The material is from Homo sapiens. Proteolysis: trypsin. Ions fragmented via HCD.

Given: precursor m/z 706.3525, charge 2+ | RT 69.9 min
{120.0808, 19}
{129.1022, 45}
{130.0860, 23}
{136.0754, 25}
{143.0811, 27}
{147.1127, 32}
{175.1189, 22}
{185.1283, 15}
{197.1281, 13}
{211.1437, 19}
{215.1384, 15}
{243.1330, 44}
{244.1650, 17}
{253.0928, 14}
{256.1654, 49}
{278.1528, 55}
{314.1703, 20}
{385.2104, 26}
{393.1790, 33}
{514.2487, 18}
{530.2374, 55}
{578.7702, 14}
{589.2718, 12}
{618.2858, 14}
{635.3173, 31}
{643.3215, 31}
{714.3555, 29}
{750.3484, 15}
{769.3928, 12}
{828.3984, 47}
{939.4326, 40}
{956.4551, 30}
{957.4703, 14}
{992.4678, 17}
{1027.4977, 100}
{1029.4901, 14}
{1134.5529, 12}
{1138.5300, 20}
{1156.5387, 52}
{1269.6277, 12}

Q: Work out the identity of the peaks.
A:
  147.1127 y1 +K
  278.1528 y2 +M
  393.1790 y3 +N[+0.9840]
  530.2374 y4 +H
  643.3215 y5 +L
  714.3555 y6 +A
  828.3984 y7 +N
  956.4551 y8 +Q
  1027.4977 y9 +A
  514.2487 y9++
  1156.5387 y10 +E
  578.7702 y10++
  1269.6277 y11 +L
  635.3173 y11++
  143.0811 b2 +AA
  256.1654 b3 +L
  385.2104 b4 +E
  1134.5529 b11
  129.1022 y1-H2O
  130.0860 y1-NH3
  939.4326 y8-NH3
  1138.5300 y10-H2O
  185.1283 int AL
  215.1384 int LE-CO
  243.1330 int LE
  253.0928 int HN[+0.9840]
  314.1703 int ALE

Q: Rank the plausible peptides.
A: AALEAQNALHN[+0.9840]MK, 99%

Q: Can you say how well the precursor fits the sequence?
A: Calculated m/z: 706.3536; error: -1.5 ppm.

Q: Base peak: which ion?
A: That's y9 at m/z 1027.4977, in other words the last 9 residues (AQNALHNMK), charge 1+.

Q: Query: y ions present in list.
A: y1, y2, y3, y4, y5, y6, y7, y8, y9, y10 and y11.